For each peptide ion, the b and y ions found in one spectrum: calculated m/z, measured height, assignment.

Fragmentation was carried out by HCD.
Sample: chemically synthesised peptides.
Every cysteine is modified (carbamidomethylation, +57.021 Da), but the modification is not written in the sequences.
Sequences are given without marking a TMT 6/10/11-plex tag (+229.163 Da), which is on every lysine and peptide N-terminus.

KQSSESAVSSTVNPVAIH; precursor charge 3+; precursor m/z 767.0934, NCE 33
mz=156.077 int=9999 y1+
mz=269.161 int=2900 y2+
mz=294.218 int=100 b1++
mz=340.198 int=1899 y3+
mz=358.247 int=100 b2++
mz=401.763 int=300 b3++
mz=445.279 int=300 b4++
mz=509.800 int=1300 b5++
mz=536.319 int=1200 y5+
mz=553.316 int=1999 b6++
mz=587.428 int=300 b1+
mz=588.835 int=4499 b7++
mz=638.369 int=5097 b8++
mz=650.362 int=300 y6+
mz=681.885 int=2900 b9++
mz=715.487 int=100 b2+
mz=725.401 int=1500 b10++
mz=749.430 int=200 y7+
mz=775.925 int=3300 b11++
mz=825.459 int=2199 b12++
mz=882.481 int=7699 b13++
mz=931.007 int=400 b14++
mz=937.510 int=200 y9+
mz=980.541 int=500 b15++
mz=1016.060 int=400 b16++
mz=1018.593 int=300 b5+
mz=1024.542 int=200 y10+
mz=1072.602 int=200 b17++
mz=1105.625 int=200 b6+
mz=1176.662 int=400 b7+
mz=1275.731 int=600 b8+
mz=1362.763 int=200 b9+
mz=1449.795 int=100 b10+
mz=1550.843 int=100 b11+
mz=1649.911 int=100 b12+
mz=1763.954 int=100 b13+

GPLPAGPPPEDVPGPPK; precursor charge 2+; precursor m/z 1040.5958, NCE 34
mz=287.192 int=900 b1+
mz=376.276 int=1500 y1+
mz=384.244 int=600 b2+
mz=473.328 int=900 y2+
mz=497.328 int=5200 b3+
mz=570.381 int=3999 y3+
mz=594.381 int=400 b4+
mz=627.403 int=1200 y4+
mz=631.353 int=300 y10++
mz=665.418 int=2500 b5+
mz=679.880 int=900 y11++
mz=722.440 int=4599 b6+
mz=724.456 int=9999 y5+
mz=792.435 int=600 y14++
mz=819.493 int=600 b7+
mz=823.524 int=2800 y6+
mz=897.504 int=200 y16++
mz=938.551 int=300 y7+
mz=1142.641 int=200 b10+
mz=1164.646 int=300 y9+
mz=1257.668 int=3200 b11+
mz=1261.699 int=800 y10+
mz=1356.736 int=1700 b12+
mz=1358.752 int=1400 y11+
mz=1415.773 int=700 y12+
mz=1486.810 int=100 y13+
mz=1510.810 int=600 b14+
mz=1583.863 int=500 y14+

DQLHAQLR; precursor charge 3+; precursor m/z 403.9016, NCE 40
mz=175.119 int=3164 y1+
mz=288.203 int=759 y2+
mz=312.682 int=1645 y5++
mz=345.197 int=5444 b1+
mz=397.722 int=253 b5++
mz=416.262 int=1645 y3+
mz=461.751 int=253 b6++
mz=473.256 int=9999 b2+
mz=487.299 int=7343 y4+
mz=586.340 int=3164 b3+
mz=624.358 int=2025 y5+
mz=737.442 int=127 y6+